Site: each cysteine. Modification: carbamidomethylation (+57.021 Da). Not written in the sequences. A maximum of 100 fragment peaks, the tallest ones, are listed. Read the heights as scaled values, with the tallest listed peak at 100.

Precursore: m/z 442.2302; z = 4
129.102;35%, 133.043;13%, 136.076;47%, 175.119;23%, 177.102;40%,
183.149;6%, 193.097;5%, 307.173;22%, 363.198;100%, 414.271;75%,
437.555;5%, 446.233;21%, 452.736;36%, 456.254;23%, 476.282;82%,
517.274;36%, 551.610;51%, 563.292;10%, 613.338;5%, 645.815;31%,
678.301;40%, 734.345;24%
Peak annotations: {"Y immonium": 136.076, "y1": 175.119, "y5(2+)": 307.173, "y3": 363.198, "y11(3+)": 437.555, "y8(2+)": 452.736, "b4": 456.254, "y4": 476.282, "y14(3+)": 551.610, "y5": 613.338, "b11(2+)": 645.815, "b6": 734.345}
Candidate: IARDYDKGYAHISTR
Assignment confidence: 99%
Alternative assignments: none
Modified residues: none
Chemical formula: C77H120N24O24
Calculated mass: 1764.8907 Da
Precursor error: +0.5 ppm
Explained intensity: 62%
Bond coverage: 8 of 14
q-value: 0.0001
Observed mass: 1764.892 Da
Residues whose order the peaks leave open: A2-D4, Y5-D6, G8-A10, S13-T14

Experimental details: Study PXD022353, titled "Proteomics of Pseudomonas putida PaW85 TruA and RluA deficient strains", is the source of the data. The sample material stems from Pseudomonas putida KT2440. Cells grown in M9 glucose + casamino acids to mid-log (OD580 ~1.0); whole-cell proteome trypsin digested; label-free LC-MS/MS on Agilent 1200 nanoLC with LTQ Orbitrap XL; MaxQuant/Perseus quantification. The sample: strain: PaW85 (KT2440 isogenic); material: whole cells; genotype: truA deletion; medium: M9 glucose + casamino acids; time: mid-log phase. The proteins underwent trypsin digestion. The spectra were recorded on LTQ Orbitrap XL.